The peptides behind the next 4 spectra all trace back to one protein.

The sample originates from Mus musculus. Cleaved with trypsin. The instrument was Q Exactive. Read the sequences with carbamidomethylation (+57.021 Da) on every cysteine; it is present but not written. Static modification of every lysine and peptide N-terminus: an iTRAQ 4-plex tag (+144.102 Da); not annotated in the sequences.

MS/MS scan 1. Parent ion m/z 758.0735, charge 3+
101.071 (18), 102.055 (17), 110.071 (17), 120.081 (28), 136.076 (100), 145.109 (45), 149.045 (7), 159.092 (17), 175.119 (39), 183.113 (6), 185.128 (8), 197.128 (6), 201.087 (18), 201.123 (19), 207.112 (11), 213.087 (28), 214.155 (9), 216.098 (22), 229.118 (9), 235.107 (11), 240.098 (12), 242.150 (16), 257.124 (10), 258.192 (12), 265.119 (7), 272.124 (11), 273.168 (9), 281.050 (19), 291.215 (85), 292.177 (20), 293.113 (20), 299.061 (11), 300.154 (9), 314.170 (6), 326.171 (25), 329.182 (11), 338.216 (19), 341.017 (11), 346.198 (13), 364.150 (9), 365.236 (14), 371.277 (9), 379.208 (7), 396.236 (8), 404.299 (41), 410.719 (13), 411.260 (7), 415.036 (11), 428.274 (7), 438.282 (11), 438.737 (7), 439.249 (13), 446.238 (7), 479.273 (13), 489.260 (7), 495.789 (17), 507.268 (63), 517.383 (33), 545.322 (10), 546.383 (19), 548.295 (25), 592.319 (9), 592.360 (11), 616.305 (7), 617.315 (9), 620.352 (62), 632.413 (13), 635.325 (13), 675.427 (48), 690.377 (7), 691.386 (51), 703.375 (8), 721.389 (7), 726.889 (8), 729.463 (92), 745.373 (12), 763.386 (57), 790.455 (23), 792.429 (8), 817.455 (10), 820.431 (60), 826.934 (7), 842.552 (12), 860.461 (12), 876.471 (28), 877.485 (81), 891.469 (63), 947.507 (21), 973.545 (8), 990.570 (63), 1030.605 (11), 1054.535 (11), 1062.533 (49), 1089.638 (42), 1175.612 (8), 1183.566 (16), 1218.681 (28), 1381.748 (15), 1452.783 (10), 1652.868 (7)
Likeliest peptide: FSQLAEAYEVLSDEVKR
How sure: 99%
Other candidates: none
Fragment ions:
101.071,immonium Q
102.055,immonium E
120.081,immonium F
136.076,immonium Y
145.109,whole tag
175.119,y1
183.113,internal-LS-18
185.128,internal-LA
201.087,internal-AE
201.123,internal-LS
207.112,internal-AY-28
214.155,internal-QL-28
216.098,internal-SQ
229.118,internal-EV
235.107,internal-AY
242.150,internal-QL
265.119,internal-YE-28
272.124,internal-AEA
292.177,b1
293.113,internal-YE
314.170,internal-LAE
329.182,internal-SQL
338.216,y4^2
364.150,internal-EAY
379.208,b2
439.249,y6^2
479.273,a3
489.260,b3-18
495.789,y7^2
507.268,b3
545.322,y8^2
546.383,y3
592.360,a4
620.352,b4
675.427,y4
691.386,b5
726.889,y11^2
790.455,y5
820.431,b6
826.934,y13^2
860.461,y6-17
877.485,y6
891.469,b7
947.507,y15^2
973.545,y7-17
990.570,y7
1054.535,b8
1089.638,y8
1183.566,b9
1218.681,y9
1381.748,y10
1452.783,y11
1652.868,y13

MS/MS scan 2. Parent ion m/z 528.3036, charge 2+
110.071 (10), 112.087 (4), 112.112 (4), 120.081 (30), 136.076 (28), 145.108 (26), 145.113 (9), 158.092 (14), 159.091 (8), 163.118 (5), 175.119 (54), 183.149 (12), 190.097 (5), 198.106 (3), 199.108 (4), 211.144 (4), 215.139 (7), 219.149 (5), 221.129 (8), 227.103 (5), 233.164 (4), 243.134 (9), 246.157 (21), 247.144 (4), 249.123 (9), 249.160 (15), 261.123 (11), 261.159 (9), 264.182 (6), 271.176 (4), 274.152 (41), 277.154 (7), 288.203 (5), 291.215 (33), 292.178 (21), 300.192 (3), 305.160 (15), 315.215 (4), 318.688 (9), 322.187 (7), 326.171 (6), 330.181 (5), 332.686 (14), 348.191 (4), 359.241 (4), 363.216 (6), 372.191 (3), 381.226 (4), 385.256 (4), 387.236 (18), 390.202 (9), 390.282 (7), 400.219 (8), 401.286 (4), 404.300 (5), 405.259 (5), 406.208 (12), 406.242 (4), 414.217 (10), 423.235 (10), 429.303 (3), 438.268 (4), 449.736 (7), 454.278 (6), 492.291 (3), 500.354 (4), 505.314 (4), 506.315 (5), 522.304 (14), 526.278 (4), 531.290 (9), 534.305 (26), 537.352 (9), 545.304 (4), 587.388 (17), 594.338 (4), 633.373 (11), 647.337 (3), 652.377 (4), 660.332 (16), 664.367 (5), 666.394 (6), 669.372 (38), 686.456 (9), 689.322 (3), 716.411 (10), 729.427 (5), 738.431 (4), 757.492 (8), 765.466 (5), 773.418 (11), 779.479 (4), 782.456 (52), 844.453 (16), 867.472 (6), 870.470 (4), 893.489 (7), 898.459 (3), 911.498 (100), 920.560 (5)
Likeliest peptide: EIFVTFR
How sure: 99%
Other candidates: none
Fragment ions:
112.087,immonium R-17
120.081,immonium F
145.108,whole tag
158.092,y1-17
175.119,y1
246.157,a1
274.152,b1
305.160,y2-17
322.187,y2
330.181,internal-FVT-18
348.191,internal-FVT
359.241,a2
387.236,b2
406.208,y3-17
423.235,y3
506.315,a3
522.304,y4
534.305,b3
633.373,b4
669.372,y5
716.411,b5-18
782.456,y6

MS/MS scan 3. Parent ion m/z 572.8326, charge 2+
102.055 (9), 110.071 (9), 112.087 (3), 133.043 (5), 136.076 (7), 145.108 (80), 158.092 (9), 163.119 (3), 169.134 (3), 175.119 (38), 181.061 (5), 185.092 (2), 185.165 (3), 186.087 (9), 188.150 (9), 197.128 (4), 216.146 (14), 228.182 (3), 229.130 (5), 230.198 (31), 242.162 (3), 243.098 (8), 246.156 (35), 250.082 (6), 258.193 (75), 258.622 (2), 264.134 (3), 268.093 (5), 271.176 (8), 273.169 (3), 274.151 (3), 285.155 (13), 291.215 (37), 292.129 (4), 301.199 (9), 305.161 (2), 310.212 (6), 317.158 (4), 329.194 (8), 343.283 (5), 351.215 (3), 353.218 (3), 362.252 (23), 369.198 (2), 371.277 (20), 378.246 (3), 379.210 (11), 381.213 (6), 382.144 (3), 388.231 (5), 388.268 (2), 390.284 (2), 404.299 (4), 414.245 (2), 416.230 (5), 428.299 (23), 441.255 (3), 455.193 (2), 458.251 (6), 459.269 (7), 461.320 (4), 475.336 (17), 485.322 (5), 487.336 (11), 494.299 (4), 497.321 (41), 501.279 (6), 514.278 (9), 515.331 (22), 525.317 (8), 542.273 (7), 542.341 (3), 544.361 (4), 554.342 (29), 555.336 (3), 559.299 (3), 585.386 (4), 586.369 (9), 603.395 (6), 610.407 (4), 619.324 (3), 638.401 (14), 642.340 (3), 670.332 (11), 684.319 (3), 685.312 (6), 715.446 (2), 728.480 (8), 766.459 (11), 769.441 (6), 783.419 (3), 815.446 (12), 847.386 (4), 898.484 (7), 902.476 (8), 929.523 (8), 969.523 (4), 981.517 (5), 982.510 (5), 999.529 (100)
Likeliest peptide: AYYQLAK
How sure: 99%
Other candidates: none
Fragment ions:
136.076,immonium Y
145.108,whole tag
188.150,a1
216.146,b1
291.215,y1
351.215,a2
362.252,y2
379.210,b2
475.336,y3
514.278,a3
542.273,b3
585.386,y4-18
586.369,y4-17
603.395,y4
642.340,a4
670.332,b4
766.459,y5
783.419,b5
929.523,y6

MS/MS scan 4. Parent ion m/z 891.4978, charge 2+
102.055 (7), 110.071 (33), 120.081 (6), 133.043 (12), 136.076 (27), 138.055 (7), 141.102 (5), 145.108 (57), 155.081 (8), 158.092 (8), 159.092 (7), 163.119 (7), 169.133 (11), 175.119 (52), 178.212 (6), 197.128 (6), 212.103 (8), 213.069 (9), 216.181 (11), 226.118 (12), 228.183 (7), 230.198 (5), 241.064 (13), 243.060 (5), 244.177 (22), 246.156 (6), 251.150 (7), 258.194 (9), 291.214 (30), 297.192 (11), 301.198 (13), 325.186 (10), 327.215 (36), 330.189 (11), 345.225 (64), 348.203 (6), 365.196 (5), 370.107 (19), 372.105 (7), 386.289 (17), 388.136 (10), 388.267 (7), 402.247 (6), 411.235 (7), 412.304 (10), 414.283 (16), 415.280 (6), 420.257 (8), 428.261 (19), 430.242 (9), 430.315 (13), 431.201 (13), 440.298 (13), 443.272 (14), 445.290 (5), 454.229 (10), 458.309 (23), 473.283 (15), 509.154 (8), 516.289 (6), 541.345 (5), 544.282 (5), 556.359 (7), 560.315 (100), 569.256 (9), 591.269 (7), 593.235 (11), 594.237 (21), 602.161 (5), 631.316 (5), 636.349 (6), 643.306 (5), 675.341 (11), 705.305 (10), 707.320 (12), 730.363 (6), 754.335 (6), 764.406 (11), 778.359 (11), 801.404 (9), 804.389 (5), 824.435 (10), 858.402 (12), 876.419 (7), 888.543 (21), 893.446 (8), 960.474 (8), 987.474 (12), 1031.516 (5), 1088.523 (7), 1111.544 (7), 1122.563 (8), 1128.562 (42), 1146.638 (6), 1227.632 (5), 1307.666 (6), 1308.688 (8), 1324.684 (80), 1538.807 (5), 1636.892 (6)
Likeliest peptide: VTIPVPAGVEDGQTVR
How sure: 99%
Other candidates: none
Fragment ions:
102.055,immonium E
145.108,whole tag
158.092,y1-17
175.119,y1
216.181,a1
226.118,internal-PAG
244.177,b1
325.186,internal-VPAG
327.215,b2-18
345.225,b2
430.315,a3
440.298,b3-18
454.229,internal-PAGVE
458.309,b3
560.315,y5
569.256,internal-PAGVED
675.341,y6
804.389,y7
960.474,y9
1031.516,y10
1111.544,y11-17
1128.562,y11
1227.632,y12
1307.666,y13-17
1324.684,y13
1538.807,y15

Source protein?
DnaJ homolog subfamily A member 3, mitochondrial (Dnaja3, Q99M87).

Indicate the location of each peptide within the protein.
AYYQLAK (112-118), FSQLAEAYEVLSDEVKR (135-151), VTIPVPAGVEDGQTVR (304-319), EIFVTFR (326-332).

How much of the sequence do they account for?
Residue count: 47 covered of 480 total (10%).